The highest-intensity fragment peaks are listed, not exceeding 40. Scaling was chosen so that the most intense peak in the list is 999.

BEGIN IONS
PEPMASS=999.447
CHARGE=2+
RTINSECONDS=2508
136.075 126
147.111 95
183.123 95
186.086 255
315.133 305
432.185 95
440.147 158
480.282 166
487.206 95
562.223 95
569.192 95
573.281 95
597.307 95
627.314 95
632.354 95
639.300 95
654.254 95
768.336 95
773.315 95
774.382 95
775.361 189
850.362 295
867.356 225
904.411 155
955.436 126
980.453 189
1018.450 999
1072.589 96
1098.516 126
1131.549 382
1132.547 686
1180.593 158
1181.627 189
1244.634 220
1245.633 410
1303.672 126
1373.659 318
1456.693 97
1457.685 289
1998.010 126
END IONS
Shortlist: {"GQEYM(+15.99)ELLDEFM(+15.99)YAVK": "secure"}
Modifications: oxidation on M5 and oxidation on M12
Chemical formula: C89H132N18O30S2
Backbone bonds with an ion: 10 of 15
Protein match: Malic enzyme (E6C27_scaffold82G003800, A0A5A7VH34)
Protein positions: 254-269
Residues the ladder does not order: G1-Q2, Y4-M5, D9-E10, Y13-V15
Ion assignments: imm. Y = 136.075, y1 = 147.111, b2 = 186.086, b3 = 315.133, int. EYM(+15.99) = 440.147, y4 = 480.282, int. EYM(+15.99)E = 569.192, y5 = 627.314, y6 = 774.382, b7 = 867.356, b8 = 980.453, y8 = 1018.450, y9 = 1131.549, y10 = 1244.634, y11 = 1373.659, y12-CH4SO = 1456.693

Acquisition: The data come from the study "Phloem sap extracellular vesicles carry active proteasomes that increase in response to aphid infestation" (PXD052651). The material is from Cucumis melo var. momordica. Sample conditions: material: phloem sap extracellular vesicles. Digestion: trypsin. Recorded on TripleTOF 5600.